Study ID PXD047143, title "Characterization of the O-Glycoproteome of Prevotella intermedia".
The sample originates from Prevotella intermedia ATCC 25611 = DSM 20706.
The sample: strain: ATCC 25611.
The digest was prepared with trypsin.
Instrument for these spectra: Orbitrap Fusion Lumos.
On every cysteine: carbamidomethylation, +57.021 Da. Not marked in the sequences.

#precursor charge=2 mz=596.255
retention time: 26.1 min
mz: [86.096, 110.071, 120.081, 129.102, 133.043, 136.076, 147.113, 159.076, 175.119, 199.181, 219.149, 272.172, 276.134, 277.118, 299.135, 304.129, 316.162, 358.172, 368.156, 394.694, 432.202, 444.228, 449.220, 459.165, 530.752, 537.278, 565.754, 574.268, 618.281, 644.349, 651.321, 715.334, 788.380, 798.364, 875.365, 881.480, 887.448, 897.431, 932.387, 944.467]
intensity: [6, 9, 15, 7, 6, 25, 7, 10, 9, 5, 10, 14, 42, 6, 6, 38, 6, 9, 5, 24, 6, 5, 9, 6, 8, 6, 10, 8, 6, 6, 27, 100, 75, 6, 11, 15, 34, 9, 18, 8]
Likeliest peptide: TGTGCPWCPR - 0.99
Modifications: only the fixed ones
Chemical formula: C49H74N16O15S2
Share of listed intensity explained: 31%
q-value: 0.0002
Neutral mass: 1190.495 Da
Cleavage: one end was not made by the enzyme
Residues the ladder does not order: T1-G2
Annotated peaks:
* 133.043 = immonium C(cam)
* 159.076 = b2
* 175.119 = y1
* 272.172 = y2
* 299.135 = b4-H2O
* 358.172 = y5²⁺
* 432.202 = y3
* 459.165 = b5-H2O
* 618.281 = y4
* 715.334 = y5
* 875.365 = y6
* 932.387 = y7